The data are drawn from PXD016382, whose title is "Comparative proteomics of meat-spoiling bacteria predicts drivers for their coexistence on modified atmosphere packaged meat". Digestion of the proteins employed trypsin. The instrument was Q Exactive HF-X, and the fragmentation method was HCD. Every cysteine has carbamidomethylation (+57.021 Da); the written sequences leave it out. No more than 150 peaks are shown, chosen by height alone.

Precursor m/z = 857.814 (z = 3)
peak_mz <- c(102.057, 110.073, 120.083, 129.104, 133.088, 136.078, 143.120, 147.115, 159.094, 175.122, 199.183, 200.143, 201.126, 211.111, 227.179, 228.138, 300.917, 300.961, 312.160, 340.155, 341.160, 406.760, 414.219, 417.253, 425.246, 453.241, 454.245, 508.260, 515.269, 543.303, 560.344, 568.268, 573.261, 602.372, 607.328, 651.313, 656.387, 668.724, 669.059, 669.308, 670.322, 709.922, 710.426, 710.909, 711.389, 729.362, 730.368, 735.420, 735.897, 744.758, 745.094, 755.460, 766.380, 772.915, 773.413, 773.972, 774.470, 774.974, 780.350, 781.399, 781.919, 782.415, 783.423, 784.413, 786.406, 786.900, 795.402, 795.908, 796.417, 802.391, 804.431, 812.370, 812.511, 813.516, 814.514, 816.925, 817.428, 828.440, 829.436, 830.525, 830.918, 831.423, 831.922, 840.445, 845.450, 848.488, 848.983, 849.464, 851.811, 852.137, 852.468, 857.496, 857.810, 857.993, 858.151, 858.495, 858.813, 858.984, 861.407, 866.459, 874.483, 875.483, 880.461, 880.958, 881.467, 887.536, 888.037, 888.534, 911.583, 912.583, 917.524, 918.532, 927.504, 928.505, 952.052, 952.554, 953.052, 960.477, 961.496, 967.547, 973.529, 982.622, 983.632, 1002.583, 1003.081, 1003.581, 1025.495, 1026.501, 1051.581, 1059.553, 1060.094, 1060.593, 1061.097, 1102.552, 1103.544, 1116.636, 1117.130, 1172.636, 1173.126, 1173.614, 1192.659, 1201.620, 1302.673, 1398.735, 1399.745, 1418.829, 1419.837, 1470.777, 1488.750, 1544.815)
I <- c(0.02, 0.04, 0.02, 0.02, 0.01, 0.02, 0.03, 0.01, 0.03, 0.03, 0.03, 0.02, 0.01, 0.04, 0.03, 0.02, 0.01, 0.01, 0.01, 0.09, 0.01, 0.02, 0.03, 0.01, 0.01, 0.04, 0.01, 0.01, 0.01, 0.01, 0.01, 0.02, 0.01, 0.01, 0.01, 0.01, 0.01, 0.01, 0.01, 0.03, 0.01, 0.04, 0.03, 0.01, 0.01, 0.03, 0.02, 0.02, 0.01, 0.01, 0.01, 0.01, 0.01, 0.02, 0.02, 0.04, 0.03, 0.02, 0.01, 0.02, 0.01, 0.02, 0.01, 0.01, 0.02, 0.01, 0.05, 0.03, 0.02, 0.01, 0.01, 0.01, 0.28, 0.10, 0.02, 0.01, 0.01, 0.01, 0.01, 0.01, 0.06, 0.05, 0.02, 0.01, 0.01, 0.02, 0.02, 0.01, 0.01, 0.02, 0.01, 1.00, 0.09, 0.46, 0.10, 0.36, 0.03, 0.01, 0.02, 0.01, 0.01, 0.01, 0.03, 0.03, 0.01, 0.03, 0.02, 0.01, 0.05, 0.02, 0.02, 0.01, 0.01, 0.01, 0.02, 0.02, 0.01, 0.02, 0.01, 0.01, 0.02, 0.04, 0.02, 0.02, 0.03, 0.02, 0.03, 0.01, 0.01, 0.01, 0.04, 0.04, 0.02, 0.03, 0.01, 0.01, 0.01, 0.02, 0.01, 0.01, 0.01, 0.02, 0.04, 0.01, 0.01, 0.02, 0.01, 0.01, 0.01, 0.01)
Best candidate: LN[Ammonia-loss]ELDTENIKPTTHAVPLTNVLR
Assignment confidence: leaning
Next best: n/a
Labelled peaks: [(175.122, "y(1)"), (602.372, "y(5)"), (812.511, "y(7)"), (406.760, "y(7)^2"), (911.583, "y(8)"), (982.622, "y(9)"), (560.344, "y(10)^2"), (1418.829, "y(13)"), (709.922, "y(13)^2"), (773.972, "y(14)^2"), (887.536, "y(16)^2"), (952.052, "y(17)^2"), (1002.583, "y(18)^2"), (1060.094, "y(19)^2"), (1116.636, "y(20)^2"), (744.758, "y(20)^3"), (211.111, "b(2)"), (340.155, "b(3)"), (453.241, "b(4)"), (568.268, "b(5)"), (1025.495, "b(9)"), (795.402, "b(14)^2"), (830.918, "b(15)^2"), (880.461, "b(16)^2"), (1051.581, "y(19)-NH3^2"), (1172.636, "y(21)-NH3^2"), (651.313, "b(6)-H2O"), (780.350, "b(7)-H2O"), (786.406, "b(14)-H2O^2"), (312.160, "a(3)"), (425.246, "a(4)"), (851.811, "precursor-H2O^3"), (852.137, "precursor-NH3^3"), (857.810, "precursor^3"), (200.143, "internal-NI-CO"), (228.138, "internal-NI"), (508.260, "internal-PTTHA"), (607.328, "internal-PTTHAV"), (102.057, "Imm-E"), (110.073, "Imm-H"), (341.160, "b(3) M+1"), (454.245, "b(4) M+1"), (710.426, "y(13)^2 M+1"), (745.094, "y(20)^3 M+1"), (774.470, "y(14)^2 M+1"), (774.974, "y(14)^2 M+2"), (786.900, "b(14)-H2O^2 M+1"), (795.908, "b(14)^2 M+1"), (796.417, "b(14)^2 M+2"), (813.516, "y(7) M+1"), (814.514, "y(7) M+2"), (831.423, "b(15)^2 M+1"), (831.922, "b(15)^2 M+2"), (852.468, "precursor-NH3^3 M+1"), (858.151, "precursor^3 M+1"), (880.958, "b(16)^2 M+1"), (881.467, "b(16)^2 M+2"), (888.037, "y(16)^2 M+1"), (888.534, "y(16)^2 M+2"), (912.583, "y(8) M+1"), (952.554, "y(17)^2 M+1"), (953.052, "y(17)^2 M+2"), (983.632, "y(9) M+1"), (1003.081, "y(18)^2 M+1"), (1003.581, "y(18)^2 M+2"), (1026.501, "b(9) M+1"), (1060.593, "y(19)^2 M+1"), (1061.097, "y(19)^2 M+2"), (1117.130, "y(20)^2 M+1"), (1419.837, "y(13) M+1")]